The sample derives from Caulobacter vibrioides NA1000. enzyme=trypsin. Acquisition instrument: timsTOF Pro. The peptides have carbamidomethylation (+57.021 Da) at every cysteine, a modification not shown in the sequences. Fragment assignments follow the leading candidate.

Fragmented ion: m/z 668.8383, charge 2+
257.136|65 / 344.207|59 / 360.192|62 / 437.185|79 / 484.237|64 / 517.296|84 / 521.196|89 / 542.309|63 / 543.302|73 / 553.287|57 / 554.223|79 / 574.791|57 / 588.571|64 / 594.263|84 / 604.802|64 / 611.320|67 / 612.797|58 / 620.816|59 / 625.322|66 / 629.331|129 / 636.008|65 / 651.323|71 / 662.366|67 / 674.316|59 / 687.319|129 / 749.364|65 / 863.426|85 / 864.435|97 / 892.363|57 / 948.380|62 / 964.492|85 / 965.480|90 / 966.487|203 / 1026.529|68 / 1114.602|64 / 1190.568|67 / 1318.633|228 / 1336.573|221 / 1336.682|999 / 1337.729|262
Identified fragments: 542.31 (y5), 629.33 (y6 +S), 863.43 (y8 +SF), 964.49 (y9 +T), 604.80 (y11++ +IM), 611.32 (y6-H2O), 1190.57 (y11-H2O)
Candidate: AGIMTSFSPAAQR
Confidence: 90%
Modifications: none | Monoisotopic mass: 1335.6605 Da | Matched intensity: 13% | Cleavages seen: 5 of 12 | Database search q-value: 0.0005 | Species: Caulobacter vibrioides | Measured neutral mass: 1335.662 Da | Order taken from the database: A1-G2, I3-M4, S6-F7, P9-R13